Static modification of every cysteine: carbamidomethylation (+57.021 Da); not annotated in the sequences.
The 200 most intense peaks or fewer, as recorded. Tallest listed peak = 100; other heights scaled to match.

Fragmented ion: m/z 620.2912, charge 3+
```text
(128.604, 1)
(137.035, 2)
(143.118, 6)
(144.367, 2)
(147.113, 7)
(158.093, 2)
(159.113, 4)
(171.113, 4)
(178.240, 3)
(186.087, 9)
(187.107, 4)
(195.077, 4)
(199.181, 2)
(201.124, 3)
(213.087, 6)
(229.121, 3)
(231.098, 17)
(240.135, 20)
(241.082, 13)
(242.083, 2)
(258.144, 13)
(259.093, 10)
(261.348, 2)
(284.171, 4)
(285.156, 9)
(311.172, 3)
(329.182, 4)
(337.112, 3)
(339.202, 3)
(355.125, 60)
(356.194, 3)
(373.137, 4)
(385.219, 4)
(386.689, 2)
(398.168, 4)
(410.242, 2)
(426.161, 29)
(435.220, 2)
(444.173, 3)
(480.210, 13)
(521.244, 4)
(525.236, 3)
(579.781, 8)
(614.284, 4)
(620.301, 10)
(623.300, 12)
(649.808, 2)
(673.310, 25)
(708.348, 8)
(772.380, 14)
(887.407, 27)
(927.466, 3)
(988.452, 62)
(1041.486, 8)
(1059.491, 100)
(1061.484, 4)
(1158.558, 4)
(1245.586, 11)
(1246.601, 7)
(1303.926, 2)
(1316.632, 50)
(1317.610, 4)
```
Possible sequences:
1) EENAVASVATDVCQTHK	high
Chemical formula: C75H123N23O30S | Calculated mass: 1857.8527 Da | Precursor mass error: -0.5 ppm | Explained intensity: 87% | Bond coverage: 14 of 16 | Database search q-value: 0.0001 | Protein: DNA ligase 1 isoform X1 (LOC113501346, A0A7E5WDK9) | Location: 47-63 | Neutral mass: 1857.852 Da
Peak identities: {"143.118": "internal AV-28", "147.113": "y1", "158.093": "internal NA-28", "159.113": "internal SV-28", "171.113": "internal AV", "186.087": "internal NA", "187.107": "internal SV", "231.098": "a2", "240.135": "internal VAS-18", "241.082": "b2-18", "242.083": "b2-18 iso1", "258.144": "internal VAS", "259.093": "b2", "284.171": "y2", "285.156": "internal NAV", "329.182": "internal AVAS", "355.125": "b3-18", "356.194": "internal NAVA", "373.137": "b3", "385.219": "y3", "386.689": "y6(2+)", "426.161": "b4-18", "444.173": "b4", "521.244": "y9-18(2+)", "525.236": "b5-18", "579.781": "y10(2+)", "614.284": "b6", "623.300": "y11(2+)", "649.808": "y12-18(2+)", "673.310": "y5", "708.348": "y13(2+)", "772.380": "y6", "887.407": "y7", "988.452": "y8", "1041.486": "y9-18", "1059.491": "y9", "1158.558": "y10", "1245.586": "y11", "1316.632": "y12"}

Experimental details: Organisms in this study: Spodoptera frugiperda and Trichoplusia ni. Experimental condition: strain: High Five; material: cells; extract: tryptic peptides, high pH reversed-phase prefractionated; method: MaxQuant Andromeda peak list, HCD FTMS. The peptides come from proteins digested with trypsin. The software merged each recognised isotope cluster into one peak at charge 1.